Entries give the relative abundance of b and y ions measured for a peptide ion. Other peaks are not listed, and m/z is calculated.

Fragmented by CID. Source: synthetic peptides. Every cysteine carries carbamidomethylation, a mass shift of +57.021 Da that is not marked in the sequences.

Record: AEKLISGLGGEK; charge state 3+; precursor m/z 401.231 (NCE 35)
147.113:100 y1
195.603:300 y4(2+)
201.087:1100 b2
252.145:900 y5(2+)
278.179:600 b5(2+)
280.656:700 y6(2+)
321.695:700 b6(2+)
324.172:4399 y7(2+)
329.182:300 b3
333.177:1000 y3
350.205:600 b7(2+)
380.714:300 y8(2+)
390.198:10000 y4
406.747:800 b8(2+)
435.258:400 b9(2+)
442.266:700 b4
501.303:5898 y10(2+)
503.282:1100 y5
528.290:200 b11(2+)
555.350:2100 b5
560.304:2200 y6
565.824:700 y11(2+)
642.382:700 b6
647.336:2100 y7
699.404:2200 b7

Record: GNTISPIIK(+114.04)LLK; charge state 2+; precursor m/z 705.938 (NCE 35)
260.197:200 y2
273.119:1100 b3
373.281:500 y3
386.203:600 b4
469.823:500 y7(2+)
473.235:800 b5
513.340:800 y8(2+)
570.288:500 b6
576.343:100 b10(2+)
615.419:1100 y4
620.405:1801 y10(2+)
632.885:200 b11(2+)
677.427:500 y11(2+)
683.372:700 b7
728.503:700 y5
796.456:300 b8
841.587:300 y6
938.640:7300 y7
1025.672:10000 y8
1038.594:400 b9
1138.756:1300 y9
1151.678:200 b10
1239.803:100 y10
1264.762:600 b11

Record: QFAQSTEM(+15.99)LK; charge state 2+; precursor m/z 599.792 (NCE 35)
276.134:1333 b2
347.171:2000 b3
407.232:1333 y3
426.710:1333 y7(2+)
462.229:1333 y8(2+)
535.763:4666 y9(2+)
536.275:3999 y4
637.323:3333 y5
724.355:10000 y6
852.413:2000 y7
923.450:3333 y8
1052.472:667 b9

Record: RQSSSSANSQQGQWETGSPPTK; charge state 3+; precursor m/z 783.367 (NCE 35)
345.213:300 y3
442.266:5000 y4
453.207:200 b9(2+)
501.748:200 y9(2+)
517.237:200 b10(2+)
529.298:600 y5
546.263:200 b5
581.266:1000 b11(2+)
586.320:900 y6
594.288:200 y11(2+)
609.777:200 b12(2+)
633.295:200 b6
658.318:500 y12(2+)
673.806:1400 b13(2+)
687.367:1700 y7
704.332:500 b7
722.347:300 y13(2+)
765.863:1000 y14(2+)
766.845:1000 b14(2+)
816.410:1400 y8
818.375:600 b8
822.884:1000 y15(2+)
831.367:1801 b15(2+)
881.891:1200 b16(2+)
901.919:600 y17(2+)
905.407:300 b9
910.401:900 b17(2+)
945.435:5801 y18(2+)
953.917:10000 b18(2+)
1002.489:1801 y9
1033.466:600 b10
1101.494:1200 b21(2+)
1130.548:200 y10
1161.524:300 b11
1187.569:1100 y11
1218.546:100 b12
1315.628:400 y12
1346.604:200 b13

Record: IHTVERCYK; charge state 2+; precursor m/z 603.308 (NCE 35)
251.150:5908 b2
290.658:227 b5(2+)
310.176:227 y2
352.198:1136 b3
448.724:682 b7(2+)
470.207:454 y3
478.237:1136 y7(2+)
530.256:5454 b8(2+)
546.766:6592 y8(2+)
580.309:3408 b5
626.308:2727 y4
736.410:682 b6
755.350:1364 y5
854.419:3408 y6
896.441:682 b7
955.467:10000 y7
1059.504:1818 b8

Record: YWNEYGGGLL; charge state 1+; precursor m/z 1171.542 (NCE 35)
464.193:500 b3
579.314:1200 y6
593.235:700 b4
708.356:600 y7
756.299:1801 b5
813.320:800 b6
822.399:1200 y8
870.342:800 b7
927.363:2000 b8
1040.447:10000 b9

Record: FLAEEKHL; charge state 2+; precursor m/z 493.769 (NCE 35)
261.160:3601 b2
269.161:1400 y2
332.197:700 b3
363.693:2700 y6(2+)
397.256:900 y3
420.235:1899 y7(2+)
428.222:2500 b7(2+)
461.239:600 b4
526.298:900 y4
590.282:500 b5
655.341:1400 y5
718.377:300 b6
726.378:10000 y6
839.462:300 y7
855.436:300 b7

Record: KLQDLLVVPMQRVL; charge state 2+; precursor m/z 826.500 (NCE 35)
370.245:200 b3
387.271:200 y3
471.284:200 y8(2+)
485.272:1000 b4
515.330:200 y4
569.339:200 b10(2+)
584.368:200 y10(2+)
598.356:1500 b5
646.370:300 y5
705.911:100 y12(2+)
711.440:2800 b6
743.423:10000 y6
760.953:1801 b13(2+)
762.453:200 y13(2+)
810.508:2800 b7
842.492:4700 y7
909.577:5601 b8
941.560:3899 y8
1006.630:100 b9
1054.644:2800 y9
1137.670:200 b10
1167.728:2100 y10
1265.729:200 b11
1282.755:700 y11
1410.814:400 y12
1523.898:300 y13

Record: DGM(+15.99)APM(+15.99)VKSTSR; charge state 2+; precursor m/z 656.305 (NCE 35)
320.091:1740 b3
391.128:435 b4
450.231:2174 y4
461.245:1740 y8(2+)
496.763:1305 y9(2+)
570.281:435 y10(2+)
578.326:1305 y5
598.792:10000 y11(2+)
635.216:1305 b6
677.394:435 y6
734.285:870 b7
921.482:3479 y8
992.519:870 y9

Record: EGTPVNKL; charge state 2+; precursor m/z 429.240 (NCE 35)
132.102:900 y1
187.071:200 b2
260.197:2200 y2
285.684:10000 y5(2+)
288.119:1200 b3
336.208:1600 y6(2+)
363.693:700 b7(2+)
364.719:600 y7(2+)
374.240:6899 y3
385.172:300 b4
473.308:1100 y4
484.240:300 b5
570.361:7202 y5
598.283:400 b6
671.409:300 y6
726.378:500 b7

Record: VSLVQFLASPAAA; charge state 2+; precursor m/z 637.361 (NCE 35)
187.108:278 b2
329.182:2222 y4
416.214:8610 y5
487.251:3054 y6
527.319:1666 b5
600.335:8332 y7
674.387:5275 b6
747.404:1944 y8
787.471:4166 b7
858.508:10000 b8
875.462:556 y9
945.540:1944 b9
1087.615:556 y11
1113.630:1666 b11